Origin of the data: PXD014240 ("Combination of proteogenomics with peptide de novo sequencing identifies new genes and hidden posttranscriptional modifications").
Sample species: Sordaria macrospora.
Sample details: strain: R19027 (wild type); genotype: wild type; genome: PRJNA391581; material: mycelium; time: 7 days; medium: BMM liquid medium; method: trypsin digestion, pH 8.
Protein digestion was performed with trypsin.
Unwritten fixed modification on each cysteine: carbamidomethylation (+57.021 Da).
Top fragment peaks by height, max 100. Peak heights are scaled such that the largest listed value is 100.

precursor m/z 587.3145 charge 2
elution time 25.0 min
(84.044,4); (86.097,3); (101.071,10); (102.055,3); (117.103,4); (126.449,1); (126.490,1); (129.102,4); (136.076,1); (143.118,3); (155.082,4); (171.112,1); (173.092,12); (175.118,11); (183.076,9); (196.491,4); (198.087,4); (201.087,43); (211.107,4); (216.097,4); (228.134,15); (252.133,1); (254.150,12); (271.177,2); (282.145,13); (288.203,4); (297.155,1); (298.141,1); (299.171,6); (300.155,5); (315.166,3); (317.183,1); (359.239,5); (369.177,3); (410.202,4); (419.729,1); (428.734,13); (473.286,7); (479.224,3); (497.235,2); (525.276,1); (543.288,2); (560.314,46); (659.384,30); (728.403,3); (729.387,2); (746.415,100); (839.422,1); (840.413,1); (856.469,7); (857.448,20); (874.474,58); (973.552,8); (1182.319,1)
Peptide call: EAVQSVSNAIR
Probability: 0.99
Chemical formula: C48H84N16O18 | Theoretical neutral mass: 1172.6149 Da | Matched intensity: 90% | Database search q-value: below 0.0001 | Taxon: Sordaria macrospora | Stretches of unproven order: E1-A2
Annotation: 175.118 (y1) | 288.203 (y2) | 359.239 (y3) | 473.286 (y4) | 560.314 (y5) | 659.384 (y6) | 746.415 (y7) | 874.474 (y8) | 973.552 (y9) | 201.087 (b2) | 300.155 (b3) | 271.177 (y2-NH3) | 543.288 (y5-NH3) | 728.403 (y7-H2O) | 729.387 (y7-NH3) | 856.469 (y8-H2O) | 857.448 (y8-NH3) | 428.734 (y8-H2O++) | 183.076 (b2-H2O) | 282.145 (b3-H2O) | 410.202 (b4-H2O) | 497.235 (b5-H2O) | 102.055 (a1) | 173.092 (a2) | 143.118 (int(AV-CO)) | 171.112 (int(AV)) | 198.087 (int(QS-H2O)) | 216.097 (int(QS)) | 228.134 (int(VQ)) | 297.155 (int(VQS-H2O)) | 299.171 (int(AVQ)) | 315.166 (int(VQS)) | 84.044 (imm E-H2O) | 86.097 (imm L/I) | 101.071 (imm Q)